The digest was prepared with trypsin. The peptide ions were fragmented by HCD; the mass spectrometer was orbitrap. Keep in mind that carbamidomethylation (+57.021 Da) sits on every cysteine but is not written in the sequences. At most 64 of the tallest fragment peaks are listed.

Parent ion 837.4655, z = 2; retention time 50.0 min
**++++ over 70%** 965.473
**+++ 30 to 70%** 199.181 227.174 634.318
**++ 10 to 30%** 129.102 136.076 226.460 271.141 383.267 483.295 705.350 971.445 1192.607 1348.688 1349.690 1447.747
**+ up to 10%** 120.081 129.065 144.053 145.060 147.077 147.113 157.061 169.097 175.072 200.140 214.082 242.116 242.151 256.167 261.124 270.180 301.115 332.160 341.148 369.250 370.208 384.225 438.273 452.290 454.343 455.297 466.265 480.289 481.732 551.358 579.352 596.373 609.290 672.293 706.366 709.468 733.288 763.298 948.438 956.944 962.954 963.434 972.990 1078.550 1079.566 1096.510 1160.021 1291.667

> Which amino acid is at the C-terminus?
Lysine [K].

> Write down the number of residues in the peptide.
15 residues.

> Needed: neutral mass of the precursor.
From (m/z − 1.00728) × 2 we get 1672.916 Da.

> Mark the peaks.
m/z 147.113: y_1+ +K
m/z 634.318: y_5+
m/z 705.350: y_6+ +A
m/z 965.473: y_8+ +PY
m/z 1078.550: y_9+ +I
m/z 1192.607: y_10+ +N
m/z 1291.667: y_11+ +V
m/z 1348.688: y_12+ +G
m/z 1447.747: y_13+ +V
m/z 227.174: b_2+ +LI
m/z 383.267: b_4+ +VG
m/z 596.373: b_6+ +VN
m/z 709.468: b_7+ +I
m/z 129.102: y_1-H2O+
m/z 948.438: y_8-NH3+
m/z 579.352: b_6-NH3+
m/z 199.181: a_2+
m/z 169.097: int. AP
m/z 256.167: int. VGV
m/z 261.124: int. PY
m/z 270.180: int. IVG
m/z 271.141: int. GVN
m/z 332.160: int. PYA
m/z 341.148: int. PNE
m/z 369.250: int. IVGV
m/z 370.208: int. VGVN
m/z 384.225: int. GVNI
m/z 120.081: imm. F
m/z 136.076: imm. Y
m/z 1349.690: y_12+ isotope

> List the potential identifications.
LIVGVNIPYAPNEFK (firm)

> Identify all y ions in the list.
y1, y5, y6, y8, y9, y10, y11, y12 and y13.

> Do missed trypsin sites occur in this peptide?
No site was missed.